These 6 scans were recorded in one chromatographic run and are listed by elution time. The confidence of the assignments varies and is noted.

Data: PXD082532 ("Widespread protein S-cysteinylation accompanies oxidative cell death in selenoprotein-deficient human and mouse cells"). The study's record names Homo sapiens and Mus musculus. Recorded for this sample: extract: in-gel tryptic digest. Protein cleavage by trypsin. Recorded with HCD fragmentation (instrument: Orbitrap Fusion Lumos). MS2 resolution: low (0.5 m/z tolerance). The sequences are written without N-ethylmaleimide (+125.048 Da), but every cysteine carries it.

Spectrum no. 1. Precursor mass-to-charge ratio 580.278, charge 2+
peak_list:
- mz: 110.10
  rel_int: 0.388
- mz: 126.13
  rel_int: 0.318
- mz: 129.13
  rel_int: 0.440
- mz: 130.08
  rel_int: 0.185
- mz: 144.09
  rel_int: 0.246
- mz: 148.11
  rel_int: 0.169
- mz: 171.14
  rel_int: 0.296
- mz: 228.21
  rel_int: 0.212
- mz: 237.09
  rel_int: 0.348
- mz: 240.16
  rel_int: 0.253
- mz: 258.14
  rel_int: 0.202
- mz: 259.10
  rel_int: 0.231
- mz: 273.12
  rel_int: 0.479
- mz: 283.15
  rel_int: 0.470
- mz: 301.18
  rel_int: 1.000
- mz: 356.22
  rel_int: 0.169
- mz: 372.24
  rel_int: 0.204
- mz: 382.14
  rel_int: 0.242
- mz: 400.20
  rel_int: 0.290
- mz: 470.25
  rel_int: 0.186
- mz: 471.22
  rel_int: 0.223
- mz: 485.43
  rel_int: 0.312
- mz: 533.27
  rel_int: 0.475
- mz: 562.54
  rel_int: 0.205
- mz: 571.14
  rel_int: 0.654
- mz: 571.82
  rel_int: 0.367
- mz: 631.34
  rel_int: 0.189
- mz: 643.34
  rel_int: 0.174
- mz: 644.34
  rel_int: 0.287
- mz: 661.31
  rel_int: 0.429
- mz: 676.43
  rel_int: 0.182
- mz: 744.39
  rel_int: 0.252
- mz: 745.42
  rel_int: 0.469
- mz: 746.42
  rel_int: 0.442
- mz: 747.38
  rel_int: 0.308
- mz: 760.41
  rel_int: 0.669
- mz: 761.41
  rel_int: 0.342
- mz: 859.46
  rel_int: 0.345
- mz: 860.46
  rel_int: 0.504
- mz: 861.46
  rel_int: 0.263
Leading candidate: [+42.0106]-EEVVQKEQE
Confidence: fair
Fragment annotation: a1 = 144.09, y1 = 148.11, y2-H2O or y4-H2O++ = 258.14, y2-NH3 = 259.10, a2 = 273.12, b2-H2O = 283.15, b2 = 301.18, a3 = 372.24, b3-H2O = 382.14, b3 = 400.20, a4 = 471.22, y4 = 533.27, parent-H2O++ = 571.14, y5-H2O = 643.34, y5-NH3 = 644.34, y5 = 661.31, y6 = 760.41, y6 isotope = 761.41, y7 = 859.46

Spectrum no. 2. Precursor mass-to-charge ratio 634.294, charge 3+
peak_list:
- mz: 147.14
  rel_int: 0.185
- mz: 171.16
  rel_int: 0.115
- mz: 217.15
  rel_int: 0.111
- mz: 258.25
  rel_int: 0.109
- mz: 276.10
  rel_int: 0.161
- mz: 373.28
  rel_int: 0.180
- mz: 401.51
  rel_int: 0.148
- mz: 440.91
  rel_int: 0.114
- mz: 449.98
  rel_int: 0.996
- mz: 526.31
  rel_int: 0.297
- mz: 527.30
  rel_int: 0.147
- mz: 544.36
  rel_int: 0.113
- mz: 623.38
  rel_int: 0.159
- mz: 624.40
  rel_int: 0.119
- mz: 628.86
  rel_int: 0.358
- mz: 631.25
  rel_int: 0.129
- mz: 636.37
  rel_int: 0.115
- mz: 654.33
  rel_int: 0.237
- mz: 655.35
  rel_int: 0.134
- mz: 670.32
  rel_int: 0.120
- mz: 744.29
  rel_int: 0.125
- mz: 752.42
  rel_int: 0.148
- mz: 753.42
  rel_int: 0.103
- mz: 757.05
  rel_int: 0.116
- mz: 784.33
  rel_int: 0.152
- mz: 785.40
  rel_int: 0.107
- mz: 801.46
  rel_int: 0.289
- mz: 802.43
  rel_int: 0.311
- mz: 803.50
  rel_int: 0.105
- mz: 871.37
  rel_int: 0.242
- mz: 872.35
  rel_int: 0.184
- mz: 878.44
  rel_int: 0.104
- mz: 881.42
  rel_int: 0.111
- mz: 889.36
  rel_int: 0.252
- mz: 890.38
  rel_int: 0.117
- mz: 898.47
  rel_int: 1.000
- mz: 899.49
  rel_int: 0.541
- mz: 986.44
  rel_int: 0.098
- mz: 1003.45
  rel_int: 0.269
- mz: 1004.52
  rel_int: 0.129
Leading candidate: [+42.0106]-KDEESGGGSNPFQHLEK
Confidence: good
Matched intensity: 78%
Protein's organism: Homo sapiens
Fragment annotation: y1 = 147.14, b1 = 171.16, a2 or y2-H2O = 258.25, y2 = 276.10, b7++ = 373.28, y6++ or b8++ = 401.51, y7++ = 449.98, y4 = 526.31, b4 = 544.36, b5 = 631.25, y5 = 654.33, y5 isotope = 655.35, b6-H2O or y13-H2O++ = 670.32, y14++ = 744.29, b14++ = 757.05, b8-H2O or y6-NH3 = 784.33, y6 = 801.46, b8 = 802.43, b8 isotope = 803.50, b9-H2O = 871.37, y7-NH3 = 881.42, b9 = 889.36, b9 isotope = 890.38, y7 = 898.47, y7 isotope = 899.49, b10 = 1003.45, b10 isotope = 1004.52

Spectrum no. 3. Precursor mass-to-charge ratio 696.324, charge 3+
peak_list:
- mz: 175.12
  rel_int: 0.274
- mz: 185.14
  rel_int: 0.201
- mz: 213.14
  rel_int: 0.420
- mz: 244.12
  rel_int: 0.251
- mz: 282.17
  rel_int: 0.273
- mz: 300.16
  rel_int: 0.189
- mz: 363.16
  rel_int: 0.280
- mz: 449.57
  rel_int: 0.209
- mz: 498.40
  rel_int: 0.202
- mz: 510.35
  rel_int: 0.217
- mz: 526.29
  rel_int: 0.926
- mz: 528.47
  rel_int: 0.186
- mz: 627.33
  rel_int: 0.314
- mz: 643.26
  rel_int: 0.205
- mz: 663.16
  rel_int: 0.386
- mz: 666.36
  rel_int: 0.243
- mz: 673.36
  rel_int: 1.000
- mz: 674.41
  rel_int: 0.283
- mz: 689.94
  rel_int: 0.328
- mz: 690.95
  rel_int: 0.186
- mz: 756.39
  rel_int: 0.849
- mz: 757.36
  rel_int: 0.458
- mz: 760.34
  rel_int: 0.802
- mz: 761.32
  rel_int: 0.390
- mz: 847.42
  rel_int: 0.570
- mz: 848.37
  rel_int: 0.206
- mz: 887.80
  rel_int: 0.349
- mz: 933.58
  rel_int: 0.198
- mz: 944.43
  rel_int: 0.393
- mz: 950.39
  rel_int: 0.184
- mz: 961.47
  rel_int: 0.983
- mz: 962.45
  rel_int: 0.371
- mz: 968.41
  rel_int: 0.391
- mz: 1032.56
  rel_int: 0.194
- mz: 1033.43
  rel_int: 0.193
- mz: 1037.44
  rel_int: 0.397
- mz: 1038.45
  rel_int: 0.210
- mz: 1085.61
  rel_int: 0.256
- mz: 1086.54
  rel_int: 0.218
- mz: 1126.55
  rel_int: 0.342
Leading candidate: [+42.0106]-KLDVEEPDSANSSFYSTR
Confidence: tentative
Fragment annotation: y1 = 175.12, y3 = 363.16, b4 = 498.40, y4 = 526.29, b9++ = 528.47, b5 = 627.33, y12++ = 666.36, y5 = 673.36, y5 isotope = 674.41, b6 = 756.39, b6 isotope = 757.36, y6 = 760.34, y6 isotope = 761.32, y7 = 847.42, y7 isotope = 848.37, y8-NH3 = 944.43, y8 = 961.47, y8 isotope = 962.45, b8 = 968.41, y9 = 1032.56, b10 = 1126.55

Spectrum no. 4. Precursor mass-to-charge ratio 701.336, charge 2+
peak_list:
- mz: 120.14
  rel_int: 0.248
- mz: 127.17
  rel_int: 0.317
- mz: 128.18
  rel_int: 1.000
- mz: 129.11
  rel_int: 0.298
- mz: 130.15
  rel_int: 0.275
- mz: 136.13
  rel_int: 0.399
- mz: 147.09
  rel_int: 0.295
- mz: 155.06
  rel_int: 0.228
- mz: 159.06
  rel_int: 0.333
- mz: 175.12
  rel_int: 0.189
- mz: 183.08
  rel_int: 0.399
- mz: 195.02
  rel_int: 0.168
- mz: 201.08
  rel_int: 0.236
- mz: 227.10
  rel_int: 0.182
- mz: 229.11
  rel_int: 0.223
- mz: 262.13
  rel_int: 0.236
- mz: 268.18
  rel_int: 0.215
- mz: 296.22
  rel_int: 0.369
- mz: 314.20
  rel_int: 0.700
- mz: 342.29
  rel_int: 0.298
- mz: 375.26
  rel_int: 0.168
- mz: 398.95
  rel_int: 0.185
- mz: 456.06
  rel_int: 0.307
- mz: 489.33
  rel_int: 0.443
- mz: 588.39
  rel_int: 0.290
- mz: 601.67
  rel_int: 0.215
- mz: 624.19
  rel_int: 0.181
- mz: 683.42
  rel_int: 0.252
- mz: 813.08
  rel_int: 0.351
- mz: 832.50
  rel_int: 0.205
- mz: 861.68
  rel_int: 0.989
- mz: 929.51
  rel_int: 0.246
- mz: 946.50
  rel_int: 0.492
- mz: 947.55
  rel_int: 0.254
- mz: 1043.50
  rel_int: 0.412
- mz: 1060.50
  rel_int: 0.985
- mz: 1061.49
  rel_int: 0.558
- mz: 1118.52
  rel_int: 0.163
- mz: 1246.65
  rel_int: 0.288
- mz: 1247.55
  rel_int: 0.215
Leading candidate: [+42.0106]-IWNNEDVNLDK
Confidence: good
Matched intensity: 54%
Protein's organism: Homo sapiens
Fragment annotation: a1 = 128.18, y1 = 147.09, Imm-W = 159.06, y2 = 262.13, a2 = 314.20, b2 = 342.29, y3 = 375.26, y4 = 489.33, y5 = 588.39, y7 = 832.50, y8-NH3 = 929.51, y8 = 946.50, y8 isotope = 947.55, y9-NH3 = 1043.50, y9 = 1060.50, y9 isotope = 1061.49, y10 = 1246.65, y10 isotope = 1247.55

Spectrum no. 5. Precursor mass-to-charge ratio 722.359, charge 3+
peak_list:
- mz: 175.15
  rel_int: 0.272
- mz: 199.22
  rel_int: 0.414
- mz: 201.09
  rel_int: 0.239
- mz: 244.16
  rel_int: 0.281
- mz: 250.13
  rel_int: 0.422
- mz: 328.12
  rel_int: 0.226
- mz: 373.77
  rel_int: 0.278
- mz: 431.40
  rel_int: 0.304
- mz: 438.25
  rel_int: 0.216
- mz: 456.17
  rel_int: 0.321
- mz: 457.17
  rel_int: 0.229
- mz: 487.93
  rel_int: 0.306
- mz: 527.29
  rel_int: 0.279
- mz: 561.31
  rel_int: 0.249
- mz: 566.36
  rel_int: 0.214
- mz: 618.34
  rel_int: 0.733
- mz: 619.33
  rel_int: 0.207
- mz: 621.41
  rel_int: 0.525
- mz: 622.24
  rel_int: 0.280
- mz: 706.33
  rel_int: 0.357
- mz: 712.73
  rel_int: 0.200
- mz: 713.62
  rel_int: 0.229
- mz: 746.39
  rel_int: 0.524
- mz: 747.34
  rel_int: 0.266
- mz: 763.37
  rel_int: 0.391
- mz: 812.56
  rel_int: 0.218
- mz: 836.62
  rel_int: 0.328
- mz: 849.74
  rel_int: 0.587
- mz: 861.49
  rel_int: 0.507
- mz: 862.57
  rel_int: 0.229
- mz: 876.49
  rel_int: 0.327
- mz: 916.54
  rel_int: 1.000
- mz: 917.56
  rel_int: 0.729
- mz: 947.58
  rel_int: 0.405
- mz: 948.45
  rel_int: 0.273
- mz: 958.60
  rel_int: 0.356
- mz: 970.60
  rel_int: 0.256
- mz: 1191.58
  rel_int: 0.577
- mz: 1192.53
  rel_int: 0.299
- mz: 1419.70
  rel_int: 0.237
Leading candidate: unassigned

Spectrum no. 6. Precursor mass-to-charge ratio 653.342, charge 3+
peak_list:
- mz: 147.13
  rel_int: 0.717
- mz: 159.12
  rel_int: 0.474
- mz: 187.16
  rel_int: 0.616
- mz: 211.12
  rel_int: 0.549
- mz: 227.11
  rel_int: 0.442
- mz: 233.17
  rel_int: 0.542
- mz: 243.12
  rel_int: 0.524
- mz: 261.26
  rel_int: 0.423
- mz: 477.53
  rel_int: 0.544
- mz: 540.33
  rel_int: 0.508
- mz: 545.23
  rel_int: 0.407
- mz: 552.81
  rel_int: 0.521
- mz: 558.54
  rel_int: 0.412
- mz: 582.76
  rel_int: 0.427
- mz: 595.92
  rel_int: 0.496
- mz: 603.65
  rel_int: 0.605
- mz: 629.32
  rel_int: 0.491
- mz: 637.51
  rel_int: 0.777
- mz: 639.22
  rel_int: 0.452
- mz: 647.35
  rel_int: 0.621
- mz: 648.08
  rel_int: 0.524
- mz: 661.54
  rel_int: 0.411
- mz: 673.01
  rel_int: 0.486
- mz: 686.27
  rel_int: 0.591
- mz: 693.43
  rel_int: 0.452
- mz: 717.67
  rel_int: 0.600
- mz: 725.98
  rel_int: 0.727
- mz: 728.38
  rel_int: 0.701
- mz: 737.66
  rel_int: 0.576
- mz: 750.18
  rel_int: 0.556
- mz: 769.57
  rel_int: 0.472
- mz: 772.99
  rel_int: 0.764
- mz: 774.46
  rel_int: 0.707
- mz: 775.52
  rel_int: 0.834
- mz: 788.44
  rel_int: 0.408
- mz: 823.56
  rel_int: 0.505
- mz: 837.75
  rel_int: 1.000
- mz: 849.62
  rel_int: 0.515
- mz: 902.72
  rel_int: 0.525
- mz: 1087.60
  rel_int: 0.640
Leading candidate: [+42.0106]-LEEAEKEAELHLTYLK
Confidence: speculative
Fragment annotation: y1 = 147.13, y5 = 637.51, parent-H2O+++ = 647.35, b11++ = 661.54, y11++ = 673.01, y12++ = 737.66, y13++ = 772.99, y6 = 774.46, y14++ = 837.75, y9 = 1087.60